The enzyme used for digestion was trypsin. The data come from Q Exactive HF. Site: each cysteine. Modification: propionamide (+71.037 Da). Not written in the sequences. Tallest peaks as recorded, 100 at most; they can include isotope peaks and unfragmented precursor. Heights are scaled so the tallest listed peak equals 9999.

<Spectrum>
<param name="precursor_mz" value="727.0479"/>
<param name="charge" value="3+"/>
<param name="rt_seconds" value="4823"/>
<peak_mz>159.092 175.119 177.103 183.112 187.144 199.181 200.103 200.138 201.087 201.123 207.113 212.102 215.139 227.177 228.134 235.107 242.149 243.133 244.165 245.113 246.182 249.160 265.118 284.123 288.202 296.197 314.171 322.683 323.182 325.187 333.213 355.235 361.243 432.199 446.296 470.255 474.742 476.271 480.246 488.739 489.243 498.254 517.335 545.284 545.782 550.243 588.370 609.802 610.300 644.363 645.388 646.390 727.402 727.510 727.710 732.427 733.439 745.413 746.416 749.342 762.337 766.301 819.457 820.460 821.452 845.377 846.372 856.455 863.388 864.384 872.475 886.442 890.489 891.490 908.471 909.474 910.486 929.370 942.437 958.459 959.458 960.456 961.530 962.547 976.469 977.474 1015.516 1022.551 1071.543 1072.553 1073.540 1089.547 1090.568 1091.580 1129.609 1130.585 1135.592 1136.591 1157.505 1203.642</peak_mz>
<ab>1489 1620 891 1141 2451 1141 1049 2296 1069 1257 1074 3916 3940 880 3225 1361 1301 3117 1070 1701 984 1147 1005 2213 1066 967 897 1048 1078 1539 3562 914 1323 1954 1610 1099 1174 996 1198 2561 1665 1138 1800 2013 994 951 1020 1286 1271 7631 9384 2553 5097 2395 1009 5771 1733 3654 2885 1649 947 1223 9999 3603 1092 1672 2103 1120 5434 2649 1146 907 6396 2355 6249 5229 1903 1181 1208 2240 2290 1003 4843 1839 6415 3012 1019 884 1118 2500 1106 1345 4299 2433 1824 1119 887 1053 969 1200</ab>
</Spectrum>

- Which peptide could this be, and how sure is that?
  * LTYGDAQNLLEAASSGAALSVK, probability 99%

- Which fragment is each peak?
  246.182  y2
333.213  y3
446.296  y4
517.335  y5
588.370  y6
645.388  y7
732.427  y8
819.457  y9
890.489  y10
961.530  y11
1090.568  y12
1203.642  y13
215.139  b2
550.243  b5
749.342  b7
863.388  b8
976.469  b9
1089.547  b10
872.475  y10-H2O
1072.553  y12-H2O
1073.540  y12-NH3
845.377  b8-H2O
846.372  b8-NH3
958.459  b9-H2O
959.458  b9-NH3
1071.543  b10-H2O
187.144  a2
183.112  LS-H2O internal
199.181  LL-CO internal
200.103  AQ internal
200.138  NL-CO internal
201.087  EA internal
201.123  LS internal
227.177  LL internal
228.134  NL internal
243.133  LE internal
265.118  TY internal
314.171  LEA internal
646.390  y7 isotope
820.460  y9 isotope
864.384  b8 isotope
891.490  y10 isotope
960.456  b9-NH3 isotope
977.474  b9 isotope
1091.580  y12 isotope
Likely interfering peptide: FSEDCLYLNIYTPADLTK/3 at m/z 726.35, with b2 235.107, y3 361.243, y4 476.271, y6 644.363, b6 766.301, y8 908.471, b7 929.370, y10 1135.592